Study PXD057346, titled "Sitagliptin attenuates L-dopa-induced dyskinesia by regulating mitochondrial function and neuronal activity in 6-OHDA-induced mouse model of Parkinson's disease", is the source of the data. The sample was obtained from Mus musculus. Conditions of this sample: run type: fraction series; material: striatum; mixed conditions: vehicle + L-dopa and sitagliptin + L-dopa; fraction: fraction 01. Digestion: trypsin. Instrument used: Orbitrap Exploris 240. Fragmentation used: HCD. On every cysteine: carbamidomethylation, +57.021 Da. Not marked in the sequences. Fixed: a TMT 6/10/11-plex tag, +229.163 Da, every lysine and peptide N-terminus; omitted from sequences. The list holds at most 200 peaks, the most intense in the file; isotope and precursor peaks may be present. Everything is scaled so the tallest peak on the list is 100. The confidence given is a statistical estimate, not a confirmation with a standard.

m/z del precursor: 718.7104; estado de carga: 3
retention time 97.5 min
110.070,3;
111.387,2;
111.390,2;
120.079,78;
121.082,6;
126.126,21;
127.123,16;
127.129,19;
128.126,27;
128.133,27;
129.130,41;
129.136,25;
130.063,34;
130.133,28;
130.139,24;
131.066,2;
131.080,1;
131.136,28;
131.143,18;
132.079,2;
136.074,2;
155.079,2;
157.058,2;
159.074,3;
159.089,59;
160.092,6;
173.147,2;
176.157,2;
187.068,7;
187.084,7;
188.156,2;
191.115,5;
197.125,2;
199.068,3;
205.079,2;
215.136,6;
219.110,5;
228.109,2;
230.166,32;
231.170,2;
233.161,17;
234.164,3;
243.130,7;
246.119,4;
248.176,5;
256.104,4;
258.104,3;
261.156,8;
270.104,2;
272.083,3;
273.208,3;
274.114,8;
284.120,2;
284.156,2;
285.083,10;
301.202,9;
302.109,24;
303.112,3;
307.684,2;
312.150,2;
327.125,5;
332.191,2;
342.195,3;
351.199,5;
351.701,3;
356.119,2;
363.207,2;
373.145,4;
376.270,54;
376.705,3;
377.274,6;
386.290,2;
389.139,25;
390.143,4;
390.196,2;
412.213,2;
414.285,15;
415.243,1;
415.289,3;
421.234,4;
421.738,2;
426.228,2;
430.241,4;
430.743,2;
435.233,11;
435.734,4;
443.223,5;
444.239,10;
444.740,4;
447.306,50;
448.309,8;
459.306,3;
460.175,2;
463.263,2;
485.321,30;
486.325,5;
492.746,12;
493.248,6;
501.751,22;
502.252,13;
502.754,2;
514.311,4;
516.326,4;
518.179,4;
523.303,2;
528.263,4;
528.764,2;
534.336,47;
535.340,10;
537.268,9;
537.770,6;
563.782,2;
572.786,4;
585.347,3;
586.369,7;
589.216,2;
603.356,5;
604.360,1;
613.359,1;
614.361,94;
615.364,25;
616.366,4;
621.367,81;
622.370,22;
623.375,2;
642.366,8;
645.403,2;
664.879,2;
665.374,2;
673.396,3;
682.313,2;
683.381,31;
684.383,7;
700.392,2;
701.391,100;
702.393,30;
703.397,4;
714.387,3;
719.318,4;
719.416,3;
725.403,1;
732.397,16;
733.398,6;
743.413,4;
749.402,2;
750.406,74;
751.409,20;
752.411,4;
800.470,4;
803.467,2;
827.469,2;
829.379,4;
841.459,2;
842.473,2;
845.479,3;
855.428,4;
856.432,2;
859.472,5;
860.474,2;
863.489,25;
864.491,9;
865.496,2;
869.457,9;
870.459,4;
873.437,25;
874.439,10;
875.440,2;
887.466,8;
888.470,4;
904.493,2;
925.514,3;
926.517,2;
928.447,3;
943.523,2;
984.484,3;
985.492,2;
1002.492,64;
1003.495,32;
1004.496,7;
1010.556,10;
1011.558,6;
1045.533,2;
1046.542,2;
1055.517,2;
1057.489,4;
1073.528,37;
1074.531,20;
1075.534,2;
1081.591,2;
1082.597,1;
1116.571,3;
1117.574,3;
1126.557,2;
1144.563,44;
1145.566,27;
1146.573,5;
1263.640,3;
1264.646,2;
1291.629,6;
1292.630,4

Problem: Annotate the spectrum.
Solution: 376.27 y1+, 447.31 y2+, 534.34 y3+, 621.37 y4+, 750.41 y5+, 863.49 y6+, 1010.56 y7+, 1081.59 y8+, 301.20 b1+, 414.29 b2+, 485.32 b3+, 614.36 b4+, 701.39 b5+, 887.47 b6+, 1002.49 b7+, 1073.53 b8+, 1144.56 b9+, 1291.63 b10+, 516.33 y3-H2O+, 603.36 y4-H2O+, 732.40 y5-H2O+, 845.48 y6-H2O+, 683.38 b5-H2O+, 869.46 b6-H2O+, 984.48 b7-H2O+, 1055.52 b8-H2O+, 1126.56 b9-H2O+, 273.21 a1+, 386.29 a2+, 586.37 a4+, 673.40 a5+, 859.47 a6+, 1045.53 a8+, 1116.57 a9+, 1263.64 a10+, 131.08 int. SA-CO, 159.07 int. SA, 187.07 int. N(deam)A, 191.12 int. AF-CO, 215.14 int. LE-CO, 219.11 int. AF, 233.16 int. FL-CO, 243.13 int. LE, 246.12 int. SW-CO, 256.10 int. SW-H2O, 258.10 int. N(deam)AA, 261.16 int. FL, 274.11 int. SW, 302.11 int. WN(deam), 332.19 int. AFL, 373.15 int. WN(deam)A, 389.14 int. SWN(deam), 390.20 int. FLE, 460.18 int. SWN(deam)A, 518.18 int. ESWN(deam), 120.08 Imm-F, 159.09 Imm-W, 230.17 intact tag, 126.13 reporter ion, 127.12 reporter ion, 127.13 reporter ion, 128.13 reporter ion, 128.13 reporter ion, 129.13 reporter ion, 129.14 reporter ion, 130.13 reporter ion, 130.14 reporter ion, 131.14 reporter ion, 131.14 reporter ion, 121.08 Imm-F isotope, 160.09 Imm-W isotope, 231.17 intact tag isotope, 234.16 int. FL-CO isotope, 303.11 int. WN(deam) isotope, 377.27 y1+ isotope, 390.14 int. SWN(deam) isotope, 415.29 b2+ isotope, 448.31 y2+ isotope, 486.33 b3+ isotope, 535.34 y3+ isotope, 604.36 y4-H2O+ isotope, 615.36 b4+ isotope, 616.37 b4+ 2nd isotope, 622.37 y4+ isotope, 623.38 y4+ 2nd isotope, 684.38 b5-H2O+ isotope, 702.39 b5+ isotope, 703.40 b5+ 2nd isotope, 733.40 y5-H2O+ isotope, 751.41 y5+ isotope, 752.41 y5+ 2nd isotope, 860.47 a6+ isotope, 864.49 y6+ isotope, 865.50 y6+ 2nd isotope, 870.46 b6-H2O+ isotope, 888.47 b6+ isotope, 985.49 b7-H2O+ isotope, 1003.50 b7+ isotope, 1004.50 b7+ 2nd isotope, 1011.56 y7+ isotope, 1046.54 a8+ isotope, 1074.53 b8+ isotope, 1075.53 b8+ 2nd isotope, 1082.60 y8+ isotope, 1117.57 a9+ isotope, 1145.57 b9+ isotope, 1146.57 b9+ 2nd isotope, 1264.65 a10+ isotope, 1292.63 b10+ isotope

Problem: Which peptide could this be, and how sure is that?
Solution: ALAESWN(deam)AAFLESSAK
Certainty: almost certain, 99%

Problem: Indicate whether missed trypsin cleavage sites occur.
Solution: No missed sites.

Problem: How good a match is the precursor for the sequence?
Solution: -14.7 ppm, based on a calculated m/z of 718.7210.

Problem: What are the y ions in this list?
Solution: y1, y2, y3, y4, y5, y6, y7 and y8.